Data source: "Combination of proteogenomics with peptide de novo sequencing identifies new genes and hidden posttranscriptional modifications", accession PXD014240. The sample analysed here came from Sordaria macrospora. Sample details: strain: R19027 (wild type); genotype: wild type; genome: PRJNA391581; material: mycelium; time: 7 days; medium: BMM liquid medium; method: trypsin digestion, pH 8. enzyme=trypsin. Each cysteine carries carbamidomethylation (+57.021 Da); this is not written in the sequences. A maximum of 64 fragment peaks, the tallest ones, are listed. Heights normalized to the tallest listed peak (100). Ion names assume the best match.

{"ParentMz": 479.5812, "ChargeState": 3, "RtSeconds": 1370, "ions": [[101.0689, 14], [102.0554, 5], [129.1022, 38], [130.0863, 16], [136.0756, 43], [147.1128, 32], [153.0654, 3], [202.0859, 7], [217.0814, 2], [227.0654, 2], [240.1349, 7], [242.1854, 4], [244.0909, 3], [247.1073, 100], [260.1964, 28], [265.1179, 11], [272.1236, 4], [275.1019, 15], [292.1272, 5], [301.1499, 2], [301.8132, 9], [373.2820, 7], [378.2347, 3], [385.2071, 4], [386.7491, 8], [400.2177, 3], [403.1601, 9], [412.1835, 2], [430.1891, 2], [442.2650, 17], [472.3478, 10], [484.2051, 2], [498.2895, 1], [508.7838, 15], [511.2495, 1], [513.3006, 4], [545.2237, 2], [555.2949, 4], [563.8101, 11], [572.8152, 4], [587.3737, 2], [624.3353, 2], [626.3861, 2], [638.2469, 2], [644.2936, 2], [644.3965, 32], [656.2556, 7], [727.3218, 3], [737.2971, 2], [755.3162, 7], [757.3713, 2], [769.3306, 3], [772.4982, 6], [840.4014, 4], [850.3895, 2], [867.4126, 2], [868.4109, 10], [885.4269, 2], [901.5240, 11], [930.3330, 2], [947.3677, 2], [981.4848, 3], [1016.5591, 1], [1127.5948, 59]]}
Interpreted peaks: 102.06: a1, 129.10: y1-H2O, 130.09: y1-NH3, 136.08: Y immonium, 147.11: y1, 242.19: y2-H2O, 244.09: QD internal, 260.20: y2, 265.12: a2, 272.12: GDV internal, 275.10: b2-H2O, 292.13: YQ internal, 301.15: KGD internal, 373.28: y3, 378.23: y7-NH3++, 385.21: GDVI internal, 386.75: y7++, 400.22: KGDV internal, 403.16: b3-H2O, 430.19: DEKG internal, 442.27: y8-H2O++, 472.35: y4, 508.78: y9++, 563.81: y10-H2O++, 572.82: y10++, 587.37: y5, 626.39: y6-H2O, 644.40: y6, 772.50: y7, 901.52: y8, 947.37: b8-H2O, 1016.56: y9, 1127.59: y10-NH3
Peptide call: EYQDEKGDVILK (high)
PTMs: none; Formula: C63H101N15O23; Explained intensity: 66%; Cleavages seen: 10 of 11